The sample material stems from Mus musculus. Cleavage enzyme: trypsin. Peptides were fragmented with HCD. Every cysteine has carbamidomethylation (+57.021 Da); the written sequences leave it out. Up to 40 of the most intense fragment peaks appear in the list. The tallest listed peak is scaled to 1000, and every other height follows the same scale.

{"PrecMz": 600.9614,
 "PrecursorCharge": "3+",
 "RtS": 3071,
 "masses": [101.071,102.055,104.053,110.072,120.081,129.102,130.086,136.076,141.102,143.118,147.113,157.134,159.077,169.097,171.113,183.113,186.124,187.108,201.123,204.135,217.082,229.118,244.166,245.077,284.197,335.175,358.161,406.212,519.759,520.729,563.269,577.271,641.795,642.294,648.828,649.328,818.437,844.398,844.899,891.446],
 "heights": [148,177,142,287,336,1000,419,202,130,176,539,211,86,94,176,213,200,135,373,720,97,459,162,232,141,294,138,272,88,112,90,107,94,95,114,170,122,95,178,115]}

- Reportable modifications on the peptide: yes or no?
  No reportable modification.

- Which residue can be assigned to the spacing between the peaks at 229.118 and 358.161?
  For a gap of 129.043, the match is glutamate (E), with residue mass 129.043.

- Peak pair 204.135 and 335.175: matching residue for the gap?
  Observed 131.040, residue mass 131.040, matched to methionine (M).

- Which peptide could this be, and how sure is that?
  1. IDEFPRHGSNLEAMGK, probability 99%

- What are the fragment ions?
  102.055 E immonium | 104.053 M immonium | 110.072 H immonium | 120.081 F immonium | 129.102 y1-18 | 130.086 y1-17 | 147.113 y1 | 186.124 y2-18 | 187.108 y2-17 | 201.123 a2 | 204.135 y2 | 217.082 internal DE-28 | 229.118 b2 | 245.077 internal DE | 335.175 y3 | 358.161 b3 | 406.212 y4 | 563.269 y15^3 | 577.271 b10^2 | 648.828 y12^2 | 649.328 y12^2+i | 844.398 y15^2 | 844.899 y15^2+i